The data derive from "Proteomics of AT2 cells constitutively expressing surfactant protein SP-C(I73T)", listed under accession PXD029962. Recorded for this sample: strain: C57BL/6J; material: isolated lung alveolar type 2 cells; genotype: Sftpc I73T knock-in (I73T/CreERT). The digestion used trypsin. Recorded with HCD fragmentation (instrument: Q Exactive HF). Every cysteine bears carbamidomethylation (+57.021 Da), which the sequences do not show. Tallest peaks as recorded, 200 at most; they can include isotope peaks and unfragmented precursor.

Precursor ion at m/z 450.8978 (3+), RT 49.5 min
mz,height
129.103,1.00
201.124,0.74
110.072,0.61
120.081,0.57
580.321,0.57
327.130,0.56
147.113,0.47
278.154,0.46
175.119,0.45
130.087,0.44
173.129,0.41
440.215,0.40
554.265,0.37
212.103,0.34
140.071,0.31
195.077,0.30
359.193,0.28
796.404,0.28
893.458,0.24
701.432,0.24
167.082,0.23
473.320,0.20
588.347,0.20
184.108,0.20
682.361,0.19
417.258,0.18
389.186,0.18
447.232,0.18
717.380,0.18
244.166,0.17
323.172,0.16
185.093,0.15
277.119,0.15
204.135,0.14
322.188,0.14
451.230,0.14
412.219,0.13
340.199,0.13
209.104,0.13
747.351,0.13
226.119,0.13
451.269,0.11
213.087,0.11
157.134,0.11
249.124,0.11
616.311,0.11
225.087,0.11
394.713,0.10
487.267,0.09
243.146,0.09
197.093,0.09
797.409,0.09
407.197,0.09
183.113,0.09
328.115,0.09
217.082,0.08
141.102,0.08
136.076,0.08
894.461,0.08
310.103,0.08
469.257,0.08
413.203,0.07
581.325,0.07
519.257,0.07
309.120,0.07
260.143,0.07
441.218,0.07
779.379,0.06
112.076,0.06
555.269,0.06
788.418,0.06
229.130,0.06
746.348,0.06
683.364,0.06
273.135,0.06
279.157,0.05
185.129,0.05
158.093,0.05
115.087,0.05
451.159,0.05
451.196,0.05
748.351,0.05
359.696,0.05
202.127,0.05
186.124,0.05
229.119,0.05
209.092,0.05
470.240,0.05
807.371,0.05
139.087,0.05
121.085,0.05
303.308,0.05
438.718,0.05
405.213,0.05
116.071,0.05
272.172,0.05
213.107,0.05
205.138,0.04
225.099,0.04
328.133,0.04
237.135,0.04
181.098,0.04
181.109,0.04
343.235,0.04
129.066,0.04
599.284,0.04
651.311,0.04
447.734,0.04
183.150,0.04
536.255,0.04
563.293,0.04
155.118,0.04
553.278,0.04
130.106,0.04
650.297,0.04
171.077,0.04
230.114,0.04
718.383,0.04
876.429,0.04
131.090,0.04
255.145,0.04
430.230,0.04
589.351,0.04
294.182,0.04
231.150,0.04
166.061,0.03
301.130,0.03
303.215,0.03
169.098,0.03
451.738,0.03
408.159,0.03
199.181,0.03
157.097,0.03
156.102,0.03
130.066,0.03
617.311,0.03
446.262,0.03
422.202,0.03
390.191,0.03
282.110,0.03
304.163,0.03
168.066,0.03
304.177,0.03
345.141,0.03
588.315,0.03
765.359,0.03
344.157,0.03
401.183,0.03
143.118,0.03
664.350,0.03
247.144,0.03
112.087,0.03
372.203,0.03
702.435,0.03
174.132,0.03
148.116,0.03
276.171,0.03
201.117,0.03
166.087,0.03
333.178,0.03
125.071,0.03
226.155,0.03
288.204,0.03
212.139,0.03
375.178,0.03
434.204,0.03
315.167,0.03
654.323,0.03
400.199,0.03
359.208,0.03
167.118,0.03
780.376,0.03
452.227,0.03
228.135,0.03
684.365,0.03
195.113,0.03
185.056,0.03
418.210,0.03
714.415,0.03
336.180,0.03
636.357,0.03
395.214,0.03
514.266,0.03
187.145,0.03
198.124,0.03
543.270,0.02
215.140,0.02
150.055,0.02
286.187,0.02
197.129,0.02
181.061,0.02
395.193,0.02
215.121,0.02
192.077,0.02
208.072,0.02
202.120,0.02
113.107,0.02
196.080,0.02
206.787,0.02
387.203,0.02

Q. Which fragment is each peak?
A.
* 147.113 = y1 +K
* 278.154 = y2 +M
* 407.197 = y3 +E
* 554.265 = y4 +F
* 682.361 = y5 +K
* 796.404 = y6 +N
* 893.458 = y7 +P
* 447.232 = y7++
* 230.114 = b2 +QT
* 345.141 = b3 +D
* 129.103 = y1-H2O
* 130.087 = y1-NH3
* 260.143 = y2-H2O
* 389.186 = y3-H2O
* 536.255 = y4-H2O
* 664.350 = y5-H2O
* 779.379 = y6-NH3
* 876.429 = y7-NH3
* 438.718 = y7-NH3++
* 212.103 = b2-H2O
* 213.087 = b2-NH3
* 327.130 = b3-H2O
* 328.115 = b3-NH3
* 440.215 = b4-H2O
* 651.311 = b6-H2O
* 340.199 = int. PNK
* 387.203 = int. KFE-H2O
* 405.213 = int. KFE
* 408.159 = int. FEM
* 487.267 = int. PNKF
* 519.257 = int. NKFE
* 616.311 = int. PNKFE
* 747.351 = int. PNKFEM
* 120.081 = imm(F)
* 121.085 = imm(F) M+1
* 130.106 = y1-H2O M+1
* 131.090 = y1-NH3 M+1
* 148.116 = y1 M+1
* 213.107 = b2-H2O M+1
* 279.157 = y2 M+1
* 328.133 = b3-H2O M+1
* 390.191 = y3-H2O M+1
* 441.218 = b4-H2O M+1
* 447.734 = y7++ M+1
* 555.269 = y4 M+1
* 617.311 = int. PNKFE M+1
* 683.364 = y5 M+1
* 684.365 = y5 M+2
* 748.351 = int. PNKFEM M+1
* 780.376 = y6-NH3 M+1
* 797.409 = y6 M+1
* 894.461 = y7 M+1

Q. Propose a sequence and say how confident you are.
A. QTDIPNKFEMK
Confidence: 99%